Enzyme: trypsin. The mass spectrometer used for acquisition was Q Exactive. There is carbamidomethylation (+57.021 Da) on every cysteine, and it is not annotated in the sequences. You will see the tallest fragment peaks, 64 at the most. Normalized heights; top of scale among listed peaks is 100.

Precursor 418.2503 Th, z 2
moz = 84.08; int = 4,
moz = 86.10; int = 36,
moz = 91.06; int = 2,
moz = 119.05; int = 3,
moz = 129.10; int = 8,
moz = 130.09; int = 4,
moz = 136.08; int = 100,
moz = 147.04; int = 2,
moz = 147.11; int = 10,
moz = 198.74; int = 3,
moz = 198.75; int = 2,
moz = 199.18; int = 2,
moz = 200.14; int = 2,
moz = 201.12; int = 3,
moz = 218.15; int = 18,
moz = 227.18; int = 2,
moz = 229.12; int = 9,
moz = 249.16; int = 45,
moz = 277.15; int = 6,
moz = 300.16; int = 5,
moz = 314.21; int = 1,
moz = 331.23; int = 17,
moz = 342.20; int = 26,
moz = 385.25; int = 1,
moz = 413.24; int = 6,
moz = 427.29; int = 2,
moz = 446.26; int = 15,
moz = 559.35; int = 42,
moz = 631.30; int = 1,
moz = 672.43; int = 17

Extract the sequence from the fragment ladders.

The precursor ion at m/z 418.2503 carries charge 2+, so its neutral mass is 834.486 Da.

y series | from C-terminus | start H2O + H+ (19.018):
y1 147.11: +128.09 = K
y2 218.15: +71.04 = A
y3 331.23: +113.08 = L/I
y4 446.26: +115.03 = D
y5 559.35: +113.09 = L/I
y6 672.43: +113.08 = L/I
Remaining mass between the last y ion and MH+: 163.06 = Y

Match: YLLDLAK, calculated mass 834.485 Da. The mass differences alone cannot distinguish L from I.

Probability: 0.99
Identified fragments:
mz,ion
147.11,y1
218.15,y2
331.23,y3
446.26,y4
559.35,y5
672.43,y6
277.15,b2
129.10,y1-H2O
130.09,y1-NH3
200.14,y2-H2O
201.12,y2-NH3
314.21,y3-NH3
249.16,a2
199.18,int(LL-CO)
227.18,int(LL)
229.12,int(LD)
300.16,int(DLA)
342.20,int(LLD)
413.24,int(LDLA)
84.08,Imm-K-NH3
86.10,Imm-L/I
136.08,Imm-Y